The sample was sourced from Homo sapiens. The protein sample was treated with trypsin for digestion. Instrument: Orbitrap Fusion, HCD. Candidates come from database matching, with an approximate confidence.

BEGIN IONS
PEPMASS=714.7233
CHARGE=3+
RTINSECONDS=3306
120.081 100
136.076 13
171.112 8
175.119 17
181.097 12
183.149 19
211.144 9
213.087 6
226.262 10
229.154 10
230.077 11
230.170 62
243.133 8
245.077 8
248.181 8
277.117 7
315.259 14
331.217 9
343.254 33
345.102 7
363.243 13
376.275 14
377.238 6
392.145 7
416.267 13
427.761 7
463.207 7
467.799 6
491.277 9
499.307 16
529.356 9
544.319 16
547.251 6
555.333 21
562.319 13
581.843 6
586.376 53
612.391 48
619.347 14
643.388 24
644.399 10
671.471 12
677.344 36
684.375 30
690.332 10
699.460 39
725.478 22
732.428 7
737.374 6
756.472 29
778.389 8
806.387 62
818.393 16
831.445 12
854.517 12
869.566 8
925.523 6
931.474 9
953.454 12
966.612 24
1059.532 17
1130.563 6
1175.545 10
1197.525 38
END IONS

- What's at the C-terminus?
  Arginine, symbol R.

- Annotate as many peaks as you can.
  175.119 y1, 463.207 y4, 690.332 y6, 818.393 y7, 931.474 y8, 1059.532 y10, 1130.563 y11, 331.217 b1, 499.307 b3, 612.391 b4, 725.478 b5, 854.517 b6, 230.170 tag ion

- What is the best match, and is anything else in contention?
  [TMT6plex]-TPAILEASAGAIQNLC[Carbamidomethyl]AGR - 0.99

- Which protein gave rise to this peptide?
  Catenin delta-1 (CTNND1, O60716), residues 677 to 695.

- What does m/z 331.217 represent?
  Peak m/z 331.217 -> b1: the first residue (T), charge 1+.

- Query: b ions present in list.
  b1, b3, b4, b5 and b6.

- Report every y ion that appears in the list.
  y1, y4, y6, y7, y8, y10 and y11.